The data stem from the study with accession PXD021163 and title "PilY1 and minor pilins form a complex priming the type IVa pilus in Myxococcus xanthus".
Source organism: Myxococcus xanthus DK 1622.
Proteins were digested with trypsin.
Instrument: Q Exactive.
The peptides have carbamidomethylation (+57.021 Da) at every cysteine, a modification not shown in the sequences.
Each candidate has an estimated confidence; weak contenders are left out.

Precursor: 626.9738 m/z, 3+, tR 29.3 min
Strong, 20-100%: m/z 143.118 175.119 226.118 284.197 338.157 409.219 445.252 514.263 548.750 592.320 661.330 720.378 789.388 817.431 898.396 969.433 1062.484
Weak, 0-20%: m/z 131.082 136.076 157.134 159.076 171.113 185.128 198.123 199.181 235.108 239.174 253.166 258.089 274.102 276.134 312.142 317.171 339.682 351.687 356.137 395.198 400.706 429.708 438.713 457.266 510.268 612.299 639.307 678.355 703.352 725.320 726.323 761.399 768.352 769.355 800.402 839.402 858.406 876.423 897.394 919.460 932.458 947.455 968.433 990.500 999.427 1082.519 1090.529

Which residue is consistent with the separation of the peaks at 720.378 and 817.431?
With a residue mass of 97.053, proline (P) matches the gap of 97.053.

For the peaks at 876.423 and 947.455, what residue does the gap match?
A difference of 71.032 is observed; it matches alanine (A), residue mass 71.037.

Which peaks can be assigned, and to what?
mz,ion
131.082,internal SA-CO
159.076,internal SA
175.119,y(1)
198.123,internal PQ-CO
226.118,internal PQ
253.166,b(2)-NH3
274.102,internal SAD
276.134,internal FQ
395.198,b(6) 2+
400.706,y(7)-NH3 2+
409.219,y(7) 2+
429.708,b(7)-H2O 2+
438.713,b(7) 2+
445.252,y(4)
514.263,b(4)
592.320,y(5)
661.330,b(5)
703.352,y(6)-NH3
720.378,y(6)
789.388,b(6)
800.402,y(7)-NH3
817.431,y(7)
858.406,b(7)-H2O
876.423,b(7)
919.460,a(8)
932.458,y(8)
947.455,b(8)
1062.484,b(9)
1090.529,y(10)

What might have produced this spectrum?
LREDFQSADPQFGNVR
ID confidence: near certain, 99%
Further peaks fit a co-eluting peptide: GLLAEEEATYR/2 at m/z 626.31, with b(2) 171.113, b(3) 284.197, y(4) 510.268, y(5) 639.307, y(6) 768.352, y(7) 897.394, y(8) 968.433